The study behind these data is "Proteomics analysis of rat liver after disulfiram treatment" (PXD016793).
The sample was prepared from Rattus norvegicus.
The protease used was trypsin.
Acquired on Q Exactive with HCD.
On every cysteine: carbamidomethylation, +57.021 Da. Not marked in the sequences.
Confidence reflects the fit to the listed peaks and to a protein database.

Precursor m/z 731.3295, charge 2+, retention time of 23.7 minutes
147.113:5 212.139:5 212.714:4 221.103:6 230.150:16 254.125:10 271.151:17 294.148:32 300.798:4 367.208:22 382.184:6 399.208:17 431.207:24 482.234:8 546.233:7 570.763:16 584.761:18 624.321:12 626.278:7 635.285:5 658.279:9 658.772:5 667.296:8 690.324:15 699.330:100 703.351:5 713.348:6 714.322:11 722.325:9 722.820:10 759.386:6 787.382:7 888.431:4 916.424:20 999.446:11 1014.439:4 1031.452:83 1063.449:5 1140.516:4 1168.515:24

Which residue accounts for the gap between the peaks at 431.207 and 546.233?
The spacing comes out at 115.026. That corresponds to aspartate (D), residue mass 115.027.

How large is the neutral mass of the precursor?
(m/z − 1.00728) × 2 = 1460.644 Da.

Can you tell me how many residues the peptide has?
Peptide length = 11 residues.

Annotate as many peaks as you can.
147.113 = y1 +K; 294.148 = y2 +M[Oxidation]; 431.207 = y3 +H; 546.233 = y4 +D; 1063.449 = y8; 271.151 = b2 +NR; 399.208 = b3 +Q; 624.321 = b5 +PQ; 787.382 = b6 +Y; 916.424 = b7 +E; 1031.452 = b8 +D; 1168.515 = b9 +H; 584.761 = b9++; 658.279 = b10++ +M[Oxidation]; 230.150 = y2-CH4SO; 367.208 = y3-CH4SO; 482.234 = y4-CH4SO; 999.446 = y8-CH4SO; 254.125 = b2-NH3; 382.184 = b3-NH3; 1014.439 = b8-NH3; 759.386 = a6; 888.431 = a7; 1140.516 = a9; 699.330 = precursor-CH4SO++; 722.325 = precursor-H2O++; 722.820 = precursor-NH3++

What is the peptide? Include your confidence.
NRQPQYEDHM[Oxidation]K
Confidence: high

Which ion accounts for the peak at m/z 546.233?
Ion: y4. m/z: 546.233. Corresponds to the last 4 residues (DHMK), charge 1+.

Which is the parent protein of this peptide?
Cytochrome P450 2A1 (Cyp2a1, P11711), residues 336 to 346; it is shared, with other genes numbering 1.